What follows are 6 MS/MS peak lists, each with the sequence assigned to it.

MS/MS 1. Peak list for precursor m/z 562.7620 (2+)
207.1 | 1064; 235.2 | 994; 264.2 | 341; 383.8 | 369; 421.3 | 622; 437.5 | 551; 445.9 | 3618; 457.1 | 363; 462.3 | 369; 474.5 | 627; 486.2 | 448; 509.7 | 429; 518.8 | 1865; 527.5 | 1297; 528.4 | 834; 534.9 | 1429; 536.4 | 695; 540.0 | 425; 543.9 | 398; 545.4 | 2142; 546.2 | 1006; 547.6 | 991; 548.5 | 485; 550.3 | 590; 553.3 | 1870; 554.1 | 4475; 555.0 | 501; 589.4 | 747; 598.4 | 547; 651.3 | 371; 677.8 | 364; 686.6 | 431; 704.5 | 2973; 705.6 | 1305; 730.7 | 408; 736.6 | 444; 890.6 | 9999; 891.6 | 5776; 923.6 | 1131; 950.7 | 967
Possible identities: {"AYWDDWLR": "99%"}
Fragment assignments:
207.1 | 1064 n/a; 235.2 | 994 b2; 264.2 | 341 n/a; 383.8 | 369 n/a; 421.3 | 622 b3; 437.5 | 551 n/a; 445.9 | 3618 y6^2+; 457.1 | 363 n/a; 462.3 | 369 n/a; 474.5 | 627 y3; 486.2 | 448 n/a; 509.7 | 429 n/a; 518.8 | 1865 n/a; 527.5 | 1297 y7^2+; 528.4 | 834 n/a; 534.9 | 1429 n/a; 536.4 | 695 b4; 540.0 | 425 n/a; 543.9 | 398 n/a; 545.4 | 2142 n/a; 546.2 | 1006 n/a; 547.6 | 991 n/a; 548.5 | 485 n/a; 550.3 | 590 n/a; 553.3 | 1870 n/a; 554.1 | 4475 precursor-18^2+; 555.0 | 501 n/a; 589.4 | 747 y4; 598.4 | 547 n/a; 651.3 | 371 b5; 677.8 | 364 n/a; 686.6 | 431 n/a; 704.5 | 2973 y5; 705.6 | 1305 y5 isotope; 730.7 | 408 n/a; 736.6 | 444 n/a; 890.6 | 9999 y6; 891.6 | 5776 y6 isotope; 923.6 | 1131 n/a; 950.7 | 967 b7

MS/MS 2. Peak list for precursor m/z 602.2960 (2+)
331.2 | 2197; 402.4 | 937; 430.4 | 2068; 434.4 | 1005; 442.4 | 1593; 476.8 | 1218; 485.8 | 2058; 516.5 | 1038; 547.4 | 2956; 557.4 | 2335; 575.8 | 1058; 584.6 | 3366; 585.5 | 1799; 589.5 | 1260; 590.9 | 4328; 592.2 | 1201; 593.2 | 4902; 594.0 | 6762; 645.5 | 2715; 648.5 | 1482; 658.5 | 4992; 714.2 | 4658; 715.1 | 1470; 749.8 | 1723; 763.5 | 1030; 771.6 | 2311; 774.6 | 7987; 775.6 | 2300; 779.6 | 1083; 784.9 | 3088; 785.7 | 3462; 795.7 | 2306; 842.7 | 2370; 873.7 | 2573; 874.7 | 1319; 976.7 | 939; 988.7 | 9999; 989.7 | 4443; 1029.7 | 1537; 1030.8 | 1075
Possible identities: {"SQDVEEELVR": "99%"}
Fragment assignments:
331.2 | 2197 b3; 402.4 | 937 a4; 430.4 | 2068 b4; 434.4 | 1005 n/a; 442.4 | 1593 n/a; 476.8 | 1218 n/a; 485.8 | 2058 n/a; 516.5 | 1038 y4; 547.4 | 2956 n/a; 557.4 | 2335 n/a; 575.8 | 1058 n/a; 584.6 | 3366 n/a; 585.5 | 1799 n/a; 589.5 | 1260 n/a; 590.9 | 4328 n/a; 592.2 | 1201 n/a; 593.2 | 4902 precursor-18^2+; 594.0 | 6762 n/a; 645.5 | 2715 y5; 648.5 | 1482 n/a; 658.5 | 4992 n/a; 714.2 | 4658 n/a; 715.1 | 1470 n/a; 749.8 | 1723 n/a; 763.5 | 1030 n/a; 771.6 | 2311 n/a; 774.6 | 7987 y6; 775.6 | 2300 y6 isotope; 779.6 | 1083 n/a; 784.9 | 3088 n/a; 785.7 | 3462 n/a; 795.7 | 2306 n/a; 842.7 | 2370 n/a; 873.7 | 2573 y7; 874.7 | 1319 y7 isotope; 976.7 | 939 n/a; 988.7 | 9999 y8; 989.7 | 4443 y8 isotope; 1029.7 | 1537 b9; 1030.8 | 1075 b9 isotope

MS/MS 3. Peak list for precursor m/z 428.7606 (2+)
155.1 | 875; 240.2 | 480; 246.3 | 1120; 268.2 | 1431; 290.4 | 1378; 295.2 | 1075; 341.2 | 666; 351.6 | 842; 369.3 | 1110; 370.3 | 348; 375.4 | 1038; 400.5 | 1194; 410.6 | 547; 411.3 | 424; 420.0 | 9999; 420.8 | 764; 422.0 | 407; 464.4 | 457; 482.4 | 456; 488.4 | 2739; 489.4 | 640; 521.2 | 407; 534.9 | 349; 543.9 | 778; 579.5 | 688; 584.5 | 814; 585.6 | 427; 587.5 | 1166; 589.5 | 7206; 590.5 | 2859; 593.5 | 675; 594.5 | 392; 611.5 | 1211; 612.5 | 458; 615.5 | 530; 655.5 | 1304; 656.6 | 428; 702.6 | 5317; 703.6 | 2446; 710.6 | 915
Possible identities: {"GPLTLEVK": "99%"}
Fragment assignments:
155.1 | 875 b2; 240.2 | 480 n/a; 246.3 | 1120 y2; 268.2 | 1431 b3; 290.4 | 1378 n/a; 295.2 | 1075 y5^2+; 341.2 | 666 n/a; 351.6 | 842 n/a; 369.3 | 1110 b4; 370.3 | 348 b4 isotope; 375.4 | 1038 y3; 400.5 | 1194 y7^2+; 410.6 | 547 n/a; 411.3 | 424 n/a; 420.0 | 9999 precursor-18^2+; 420.8 | 764 n/a; 422.0 | 407 n/a; 464.4 | 457 b5-18; 482.4 | 456 b5; 488.4 | 2739 y4; 489.4 | 640 y4 isotope; 521.2 | 407 n/a; 534.9 | 349 n/a; 543.9 | 778 n/a; 579.5 | 688 n/a; 584.5 | 814 n/a; 585.6 | 427 n/a; 587.5 | 1166 n/a; 589.5 | 7206 y5; 590.5 | 2859 y5 isotope; 593.5 | 675 b6-18; 594.5 | 392 n/a; 611.5 | 1211 b6; 612.5 | 458 b6 isotope; 615.5 | 530 n/a; 655.5 | 1304 n/a; 656.6 | 428 n/a; 702.6 | 5317 y6; 703.6 | 2446 y6 isotope; 710.6 | 915 b7

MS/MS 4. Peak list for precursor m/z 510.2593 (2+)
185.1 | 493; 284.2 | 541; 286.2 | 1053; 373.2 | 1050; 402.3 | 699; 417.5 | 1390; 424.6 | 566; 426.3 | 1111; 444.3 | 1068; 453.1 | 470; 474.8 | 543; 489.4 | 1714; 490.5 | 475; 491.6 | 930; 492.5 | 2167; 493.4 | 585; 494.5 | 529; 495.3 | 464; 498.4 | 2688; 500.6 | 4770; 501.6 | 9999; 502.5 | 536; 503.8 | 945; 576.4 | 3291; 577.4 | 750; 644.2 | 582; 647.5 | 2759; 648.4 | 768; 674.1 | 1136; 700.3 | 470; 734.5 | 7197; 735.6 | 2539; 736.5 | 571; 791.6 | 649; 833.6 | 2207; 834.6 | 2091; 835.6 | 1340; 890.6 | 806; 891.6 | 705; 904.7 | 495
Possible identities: {"DGLSASSINR": "99%"}
Fragment assignments:
185.1 | 493 n/a; 284.2 | 541 n/a; 286.2 | 1053 b3; 373.2 | 1050 b4; 402.3 | 699 y3; 417.5 | 1390 n/a; 424.6 | 566 y8^2+; 426.3 | 1111 b5-18; 444.3 | 1068 b5; 453.1 | 470 y9^2+; 474.8 | 543 n/a; 489.4 | 1714 y4; 490.5 | 475 y4 isotope; 491.6 | 930 n/a; 492.5 | 2167 n/a; 493.4 | 585 n/a; 494.5 | 529 n/a; 495.3 | 464 n/a; 498.4 | 2688 n/a; 500.6 | 4770 n/a; 501.6 | 9999 precursor-18^2+; 502.5 | 536 n/a; 503.8 | 945 n/a; 576.4 | 3291 y5; 577.4 | 750 y5 isotope; 644.2 | 582 n/a; 647.5 | 2759 y6; 648.4 | 768 y6 isotope; 674.1 | 1136 n/a; 700.3 | 470 n/a; 734.5 | 7197 y7; 735.6 | 2539 y7 isotope; 736.5 | 571 n/a; 791.6 | 649 n/a; 833.6 | 2207 n/a; 834.6 | 2091 n/a; 835.6 | 1340 n/a; 890.6 | 806 n/a; 891.6 | 705 n/a; 904.7 | 495 y9

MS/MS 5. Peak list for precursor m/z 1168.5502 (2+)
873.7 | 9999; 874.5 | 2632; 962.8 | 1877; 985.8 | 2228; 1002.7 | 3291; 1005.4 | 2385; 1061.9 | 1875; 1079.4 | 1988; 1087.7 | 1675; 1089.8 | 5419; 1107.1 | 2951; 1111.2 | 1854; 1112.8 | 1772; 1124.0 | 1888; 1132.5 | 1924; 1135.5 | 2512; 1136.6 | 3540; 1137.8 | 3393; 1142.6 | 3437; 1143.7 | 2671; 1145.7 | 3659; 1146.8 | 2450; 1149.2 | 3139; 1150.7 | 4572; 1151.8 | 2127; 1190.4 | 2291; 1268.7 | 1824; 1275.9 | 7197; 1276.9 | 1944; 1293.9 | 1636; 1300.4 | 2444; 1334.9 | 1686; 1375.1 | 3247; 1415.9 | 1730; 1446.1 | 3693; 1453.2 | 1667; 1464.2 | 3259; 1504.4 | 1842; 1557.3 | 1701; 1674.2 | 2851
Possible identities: {"FEEVSAGNGAVVSSEPASVNEEK": "90%"}
Fragment assignments:
873.7 | 9999 y8; 874.5 | 2632 n/a; 962.8 | 1877 b10; 985.8 | 2228 n/a; 1002.7 | 3291 y9; 1005.4 | 2385 n/a; 1061.9 | 1875 n/a; 1079.4 | 1988 n/a; 1087.7 | 1675 n/a; 1089.8 | 5419 y10; 1107.1 | 2951 n/a; 1111.2 | 1854 n/a; 1112.8 | 1772 n/a; 1124.0 | 1888 n/a; 1132.5 | 1924 n/a; 1135.5 | 2512 n/a; 1136.6 | 3540 n/a; 1137.8 | 3393 n/a; 1142.6 | 3437 n/a; 1143.7 | 2671 n/a; 1145.7 | 3659 n/a; 1146.8 | 2450 n/a; 1149.2 | 3139 n/a; 1150.7 | 4572 n/a; 1151.8 | 2127 n/a; 1190.4 | 2291 n/a; 1268.7 | 1824 n/a; 1275.9 | 7197 y12; 1276.9 | 1944 y12 isotope; 1293.9 | 1636 n/a; 1300.4 | 2444 n/a; 1334.9 | 1686 b14; 1375.1 | 3247 y13; 1415.9 | 1730 n/a; 1446.1 | 3693 y14; 1453.2 | 1667 n/a; 1464.2 | 3259 n/a; 1504.4 | 1842 n/a; 1557.3 | 1701 n/a; 1674.2 | 2851 y17

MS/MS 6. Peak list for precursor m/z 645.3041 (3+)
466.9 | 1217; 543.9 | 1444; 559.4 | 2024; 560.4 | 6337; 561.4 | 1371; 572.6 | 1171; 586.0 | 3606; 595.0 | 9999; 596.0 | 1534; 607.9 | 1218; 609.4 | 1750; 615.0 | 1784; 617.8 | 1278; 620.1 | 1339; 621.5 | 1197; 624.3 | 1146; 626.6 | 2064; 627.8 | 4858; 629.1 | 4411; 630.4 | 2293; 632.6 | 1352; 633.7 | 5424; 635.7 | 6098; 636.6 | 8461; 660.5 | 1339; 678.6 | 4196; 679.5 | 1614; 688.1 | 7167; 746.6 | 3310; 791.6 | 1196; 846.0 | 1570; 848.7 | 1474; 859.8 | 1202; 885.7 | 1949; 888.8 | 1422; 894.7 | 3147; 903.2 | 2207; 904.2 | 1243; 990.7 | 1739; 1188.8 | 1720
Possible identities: {"SEEIREDEEAVSGDAAVK": "90%"}
Fragment assignments:
466.9 | 1217 n/a; 543.9 | 1444 n/a; 559.4 | 2024 b9^2+; 560.4 | 6337 y6; 561.4 | 1371 y6 isotope; 572.6 | 1171 n/a; 586.0 | 3606 b10-18^2+; 595.0 | 9999 b10^2+; 596.0 | 1534 n/a; 607.9 | 1218 n/a; 609.4 | 1750 n/a; 615.0 | 1784 n/a; 617.8 | 1278 n/a; 620.1 | 1339 n/a; 621.5 | 1197 n/a; 624.3 | 1146 n/a; 626.6 | 2064 n/a; 627.8 | 4858 n/a; 629.1 | 4411 n/a; 630.4 | 2293 y7-17; 632.6 | 1352 n/a; 633.7 | 5424 n/a; 635.7 | 6098 b11-18^2+; 636.6 | 8461 n/a; 660.5 | 1339 y13^2+; 678.6 | 4196 n/a; 679.5 | 1614 n/a; 688.1 | 7167 b12^2+; 746.6 | 3310 y8; 791.6 | 1196 n/a; 846.0 | 1570 n/a; 848.7 | 1474 n/a; 859.8 | 1202 y16^2+; 885.7 | 1949 b17-18^2+; 888.8 | 1422 n/a; 894.7 | 3147 b17^2+; 903.2 | 2207 n/a; 904.2 | 1243 n/a; 990.7 | 1739 n/a; 1188.8 | 1720 b10

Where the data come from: Sample origin: Selaginella moellendorffii. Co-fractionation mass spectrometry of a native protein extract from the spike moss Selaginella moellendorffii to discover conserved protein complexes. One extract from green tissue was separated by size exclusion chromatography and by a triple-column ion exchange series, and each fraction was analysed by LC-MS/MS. For digestion, trypsin was used. Mass spectrometer: Orbitrap Fusion Lumos. Fragment tolerance: 0.5 m/z.